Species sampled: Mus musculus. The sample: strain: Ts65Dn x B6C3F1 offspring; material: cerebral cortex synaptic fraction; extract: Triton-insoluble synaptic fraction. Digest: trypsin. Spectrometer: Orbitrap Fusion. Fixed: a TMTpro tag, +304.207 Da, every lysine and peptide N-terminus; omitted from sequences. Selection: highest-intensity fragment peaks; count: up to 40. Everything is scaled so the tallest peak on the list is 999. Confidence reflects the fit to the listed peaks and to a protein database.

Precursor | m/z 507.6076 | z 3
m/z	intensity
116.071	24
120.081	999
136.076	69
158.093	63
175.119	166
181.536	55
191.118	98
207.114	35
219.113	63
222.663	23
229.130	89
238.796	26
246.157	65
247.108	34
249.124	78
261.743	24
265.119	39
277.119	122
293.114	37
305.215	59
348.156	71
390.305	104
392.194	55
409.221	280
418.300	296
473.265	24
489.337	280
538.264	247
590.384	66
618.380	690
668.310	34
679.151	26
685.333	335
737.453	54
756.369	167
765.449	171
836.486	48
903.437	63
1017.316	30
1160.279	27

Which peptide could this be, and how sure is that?
IAEFAFEYAR
Assignment confidence: 99%

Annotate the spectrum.
imm. F (120.08) | imm. Y (136.08) | y1-NH3+ (158.09) | y1+ (175.12) | int FA-CO (191.12) | int FA (219.11) | y2-NH3+ (229.13) | y2+ (246.16) | int EF-CO (249.12) | int EY-CO (265.12) | int EF (277.12) | int EY (293.11) | tag ion (305.22) | int AEF (348.16) | a1+ (390.31) | y3-NH3+ (392.19) | y3+ (409.22) | b1+ (418.30) | b2+ (489.34) | y4+ (538.26) | a3+ (590.38) | b3+ (618.38) | y5-NH3+ (668.31) | y5+ (685.33) | a4+ (737.45) | y6+ (756.37) | b4+ (765.45) | b5+ (836.49) | y7+ (903.44)

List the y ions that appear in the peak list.
y1, y2, y3, y4, y5, y6 and y7.

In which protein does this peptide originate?
Isocitrate dehydrogenase [NAD] subunit alpha, mitochondrial (Idh3a, Q9D6R2), residues 179 to 188.

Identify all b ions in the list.
b1, b2, b3, b4 and b5.

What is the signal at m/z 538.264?
mz=538.264; ion=y4+; description=the last 4 residues (EYAR), charge 1+